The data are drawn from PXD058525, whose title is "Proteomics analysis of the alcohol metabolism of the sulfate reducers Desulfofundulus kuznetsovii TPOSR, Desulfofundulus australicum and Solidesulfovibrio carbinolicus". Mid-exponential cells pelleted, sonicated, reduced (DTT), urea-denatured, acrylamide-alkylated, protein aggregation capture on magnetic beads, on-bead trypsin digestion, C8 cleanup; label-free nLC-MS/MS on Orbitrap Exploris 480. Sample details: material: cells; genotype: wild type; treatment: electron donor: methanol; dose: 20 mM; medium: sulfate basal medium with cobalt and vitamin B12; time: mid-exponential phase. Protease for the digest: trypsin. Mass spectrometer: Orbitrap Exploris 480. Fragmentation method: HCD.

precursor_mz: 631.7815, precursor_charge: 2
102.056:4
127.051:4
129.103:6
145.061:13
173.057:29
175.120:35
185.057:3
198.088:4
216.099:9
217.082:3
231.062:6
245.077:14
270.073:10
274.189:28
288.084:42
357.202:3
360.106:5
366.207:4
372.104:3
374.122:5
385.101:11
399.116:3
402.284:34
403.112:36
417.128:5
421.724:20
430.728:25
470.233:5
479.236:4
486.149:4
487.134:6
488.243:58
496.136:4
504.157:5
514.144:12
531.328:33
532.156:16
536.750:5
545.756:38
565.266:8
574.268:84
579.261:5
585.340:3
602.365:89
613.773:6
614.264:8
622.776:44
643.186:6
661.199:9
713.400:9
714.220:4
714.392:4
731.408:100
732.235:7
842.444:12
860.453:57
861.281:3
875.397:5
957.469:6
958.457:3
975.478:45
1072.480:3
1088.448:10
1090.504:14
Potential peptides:
1) DGDDEEAEKVR (99%)
Mods: none
Elemental formula: C49H79N15O24
Precursor error: +4.9 ppm
Explained intensity: 93%
Cleavages seen: 10 of 10
Precursor neutral mass: 1261.548 Da
Residues the ladder does not order: none
Fragment annotation:
  102.056 imm E
  145.061 a2
  173.057 b2
  175.120 y1
  217.082 int(DE-28)
  231.062 int(DD)
  245.077 int(DE)
  270.073 b3-18
  274.189 y2
  288.084 b3
  357.202 y6-18^2
  360.106 int(DDE)
  366.207 y6^2
  374.122 int(DEE)
  385.101 b4-18
  402.284 y3
  403.112 b4
  417.128 int(GDDE)
  421.724 y7-18^2
  430.728 y7^2
  479.236 y8-18^2
  488.243 y8^2
  504.157 a5
  514.144 b5-18
  531.328 y4
  532.156 b5
  536.750 y9-18^2
  545.756 y9^2
  565.266 y10-18^2
  574.268 y10^2
  585.340 y5-17
  602.365 y5
  622.776 parent-18^2
  643.186 b6-18
  661.199 b6
  713.400 y6-18
  714.220 b7-18
  731.408 y6
  732.235 b7
  842.444 y7-18
  860.453 y7
  861.281 b8
  957.469 y8-18
  958.457 y8-17
  975.478 y8
  1088.448 b10
  1090.504 y9